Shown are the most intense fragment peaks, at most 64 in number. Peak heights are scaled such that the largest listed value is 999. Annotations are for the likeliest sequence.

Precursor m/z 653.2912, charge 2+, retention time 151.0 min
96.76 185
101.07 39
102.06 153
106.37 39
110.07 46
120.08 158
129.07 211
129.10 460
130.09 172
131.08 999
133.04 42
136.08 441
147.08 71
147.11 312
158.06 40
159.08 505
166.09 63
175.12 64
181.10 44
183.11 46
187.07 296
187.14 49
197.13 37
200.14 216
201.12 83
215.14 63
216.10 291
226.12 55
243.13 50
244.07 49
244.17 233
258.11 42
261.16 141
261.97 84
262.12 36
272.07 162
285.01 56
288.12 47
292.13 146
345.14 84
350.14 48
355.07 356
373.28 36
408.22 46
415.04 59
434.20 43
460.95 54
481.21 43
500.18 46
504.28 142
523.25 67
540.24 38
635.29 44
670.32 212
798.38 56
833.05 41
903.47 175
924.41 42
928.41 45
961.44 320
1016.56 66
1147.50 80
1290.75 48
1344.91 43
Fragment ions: 147.11 [y1]; 261.16 [y2]; 408.22 [y3]; 523.25 [y4]; 670.32 [y5]; 798.38 [y6]; 961.44 [y7]; 1147.50 [y9]; 159.08 [b2]; 216.10 [b3]; 345.14 [b4]; 129.10 [y1-H2O]; 130.09 [y1-NH3]; 131.08 [a2]; 129.07 [internal-AG]; 187.07 [internal-GE]; 258.11 [internal-AGE]; 262.12 [internal-FN]; 292.13 [internal-YQ]; 350.14 [internal-GEY]; 101.07 [imm Q]; 102.06 [imm E]; 120.08 [imm F]; 136.08 [imm Y]
What it could be:
* SAGEYQFDFNK	near certain, 99%
PTMs: none
Formula: C59H80N14O20
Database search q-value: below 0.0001
From protein: Dolichyl-diphosphooligosaccharide--protein glycosyltransferase subunit 2 (TRIADDRAFT_64329, B3SAA0)
Measured neutral mass: 1304.568 Da

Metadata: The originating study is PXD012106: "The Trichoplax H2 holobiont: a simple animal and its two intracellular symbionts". The specimen is from Trichoplax sp. H2. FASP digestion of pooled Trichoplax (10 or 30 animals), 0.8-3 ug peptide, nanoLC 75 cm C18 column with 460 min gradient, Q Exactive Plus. Sample details: material: whole animals. The protease here was trypsin. Fragmentation = HCD.